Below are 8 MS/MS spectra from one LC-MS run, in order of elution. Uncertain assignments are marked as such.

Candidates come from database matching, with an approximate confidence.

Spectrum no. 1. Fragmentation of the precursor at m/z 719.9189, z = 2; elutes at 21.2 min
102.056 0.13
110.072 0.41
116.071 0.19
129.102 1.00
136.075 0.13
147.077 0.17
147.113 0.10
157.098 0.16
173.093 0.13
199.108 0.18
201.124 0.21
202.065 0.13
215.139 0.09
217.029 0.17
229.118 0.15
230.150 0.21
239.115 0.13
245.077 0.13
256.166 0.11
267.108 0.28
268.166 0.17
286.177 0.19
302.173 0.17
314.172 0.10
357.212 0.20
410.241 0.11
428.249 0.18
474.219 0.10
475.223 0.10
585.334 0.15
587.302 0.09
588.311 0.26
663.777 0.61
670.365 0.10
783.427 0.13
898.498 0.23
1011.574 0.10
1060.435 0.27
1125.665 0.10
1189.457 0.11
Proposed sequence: ATIAAIGAKKAEPTP (confident, 99%)
Share of listed intensity explained: 28%; Backbone bonds with an ion: 7 of 14; Measured neutral mass: 1437.823 Da; Stretches of unproven order: A1-T2, G7-E12, P13-T14
Peak labels: [(116.071, "y1 +P"), (314.172, "y3 +PT"), (898.498, "y9"), (1011.574, "y10 +I"), (173.093, "b2 +AT"), (286.177, "b3 +I"), (357.212, "b4 +A"), (428.249, "b5 +A"), (1125.665, "b12"), (199.108, "y2-H2O"), (268.166, "b3-H2O"), (410.241, "b5-H2O"), (256.166, "int IAA"), (102.056, "Imm-E")]

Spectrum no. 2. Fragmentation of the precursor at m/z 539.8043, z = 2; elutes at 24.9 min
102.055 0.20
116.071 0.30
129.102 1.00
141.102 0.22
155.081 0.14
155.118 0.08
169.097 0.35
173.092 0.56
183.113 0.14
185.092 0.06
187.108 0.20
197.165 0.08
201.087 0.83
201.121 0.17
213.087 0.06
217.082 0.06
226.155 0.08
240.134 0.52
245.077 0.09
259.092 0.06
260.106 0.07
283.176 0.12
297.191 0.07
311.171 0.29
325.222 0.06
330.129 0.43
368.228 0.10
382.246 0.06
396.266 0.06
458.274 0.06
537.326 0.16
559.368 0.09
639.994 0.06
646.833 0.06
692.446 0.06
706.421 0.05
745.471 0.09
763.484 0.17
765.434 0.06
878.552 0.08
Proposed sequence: not identified
Measured neutral mass: 1077.594 Da

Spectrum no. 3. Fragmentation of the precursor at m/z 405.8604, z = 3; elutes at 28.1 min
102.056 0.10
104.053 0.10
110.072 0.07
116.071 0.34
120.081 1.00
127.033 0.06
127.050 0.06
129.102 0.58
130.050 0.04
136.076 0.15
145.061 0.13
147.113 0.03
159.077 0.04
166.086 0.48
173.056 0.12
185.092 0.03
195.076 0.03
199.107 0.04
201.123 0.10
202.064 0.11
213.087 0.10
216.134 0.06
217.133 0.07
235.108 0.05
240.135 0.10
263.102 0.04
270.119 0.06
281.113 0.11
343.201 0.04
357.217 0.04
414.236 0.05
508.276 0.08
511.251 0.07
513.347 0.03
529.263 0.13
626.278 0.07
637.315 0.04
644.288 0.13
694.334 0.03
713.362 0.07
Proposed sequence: none found
Measured neutral mass: 1214.559 Da

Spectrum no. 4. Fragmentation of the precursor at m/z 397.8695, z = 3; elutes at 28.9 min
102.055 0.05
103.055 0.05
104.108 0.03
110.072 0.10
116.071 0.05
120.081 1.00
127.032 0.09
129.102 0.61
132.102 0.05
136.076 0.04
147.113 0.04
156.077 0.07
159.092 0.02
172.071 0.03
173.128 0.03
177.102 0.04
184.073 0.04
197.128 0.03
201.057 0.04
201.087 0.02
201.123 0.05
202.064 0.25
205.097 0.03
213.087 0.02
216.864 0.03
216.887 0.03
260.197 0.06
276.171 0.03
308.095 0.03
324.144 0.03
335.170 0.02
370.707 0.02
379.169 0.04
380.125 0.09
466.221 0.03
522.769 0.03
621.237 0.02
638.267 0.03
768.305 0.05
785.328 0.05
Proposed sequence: unassigned
Measured neutral mass: 1190.587 Da

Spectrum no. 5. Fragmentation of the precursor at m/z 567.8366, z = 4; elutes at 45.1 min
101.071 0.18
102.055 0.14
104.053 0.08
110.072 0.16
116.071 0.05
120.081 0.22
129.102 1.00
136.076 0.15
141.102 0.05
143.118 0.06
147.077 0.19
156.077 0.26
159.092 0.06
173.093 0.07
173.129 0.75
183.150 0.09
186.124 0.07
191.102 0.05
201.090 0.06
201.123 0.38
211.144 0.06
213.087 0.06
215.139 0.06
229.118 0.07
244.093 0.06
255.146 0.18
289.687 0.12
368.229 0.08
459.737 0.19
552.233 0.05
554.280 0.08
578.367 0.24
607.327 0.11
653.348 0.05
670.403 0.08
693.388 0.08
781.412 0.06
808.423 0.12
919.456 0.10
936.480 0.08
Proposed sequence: KVGKADKEIEDLKIKVVDLAG (tentative, 60%); or none of these (tentative, 40%)
Measured neutral mass: 2267.317 Da
Peak labels: [(147.077, "y2 +AG"), (607.327, "b11^2+"), (670.403, "b18^3+"), (211.144, "b2-NH3"), (102.055, "Imm-E")]

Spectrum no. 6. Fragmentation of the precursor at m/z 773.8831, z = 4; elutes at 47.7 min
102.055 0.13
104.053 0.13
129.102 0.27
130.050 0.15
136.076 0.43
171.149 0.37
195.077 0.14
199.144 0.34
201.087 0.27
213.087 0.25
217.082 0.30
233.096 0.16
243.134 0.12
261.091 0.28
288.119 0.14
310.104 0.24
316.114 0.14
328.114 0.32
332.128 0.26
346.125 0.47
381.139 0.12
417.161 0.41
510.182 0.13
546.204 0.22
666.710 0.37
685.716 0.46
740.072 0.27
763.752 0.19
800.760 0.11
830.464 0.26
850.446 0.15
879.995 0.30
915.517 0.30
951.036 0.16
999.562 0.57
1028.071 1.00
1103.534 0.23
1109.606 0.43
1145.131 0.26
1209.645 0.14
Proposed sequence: unknown
Measured neutral mass: 3091.503 Da

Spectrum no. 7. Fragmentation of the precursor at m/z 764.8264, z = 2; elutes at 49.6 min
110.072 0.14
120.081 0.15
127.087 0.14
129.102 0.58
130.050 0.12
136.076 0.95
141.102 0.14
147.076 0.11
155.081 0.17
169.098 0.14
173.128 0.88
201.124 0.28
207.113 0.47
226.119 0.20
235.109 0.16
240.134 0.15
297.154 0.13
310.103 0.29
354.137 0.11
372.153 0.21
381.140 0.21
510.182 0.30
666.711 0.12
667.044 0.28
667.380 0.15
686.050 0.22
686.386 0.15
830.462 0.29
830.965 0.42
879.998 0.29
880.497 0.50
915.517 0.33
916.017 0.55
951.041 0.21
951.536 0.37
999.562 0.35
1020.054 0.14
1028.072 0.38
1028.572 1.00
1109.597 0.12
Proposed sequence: no reliable match
Measured neutral mass: 1527.638 Da

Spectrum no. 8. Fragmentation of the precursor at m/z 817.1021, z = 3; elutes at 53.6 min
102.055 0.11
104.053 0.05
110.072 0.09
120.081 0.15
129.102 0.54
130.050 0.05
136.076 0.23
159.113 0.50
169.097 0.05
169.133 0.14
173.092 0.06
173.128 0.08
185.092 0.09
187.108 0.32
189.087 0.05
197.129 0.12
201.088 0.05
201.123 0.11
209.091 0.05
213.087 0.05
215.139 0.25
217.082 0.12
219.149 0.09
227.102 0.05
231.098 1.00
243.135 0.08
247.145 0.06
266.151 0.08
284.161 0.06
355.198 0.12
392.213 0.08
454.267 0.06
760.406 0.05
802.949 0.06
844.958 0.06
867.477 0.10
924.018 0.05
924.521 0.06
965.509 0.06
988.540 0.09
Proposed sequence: unknown
Measured neutral mass: 2448.284 Da

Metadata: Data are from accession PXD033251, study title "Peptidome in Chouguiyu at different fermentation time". Organism of origin: Siniperca chuatsi. The study profiles the peptidome of Chouguiyu, a traditional fermented mandarin fish, after 0, 4 and 8 days of fermentation, with three samples per time point. It aims to identify ACE inhibitory peptides, their precursor proteins, and the microbes whose proteases may form them. The peptides under study were measured in the absence of a protease digestion step. Precursors were fragmented using HCD; instrument: Q Exactive HF.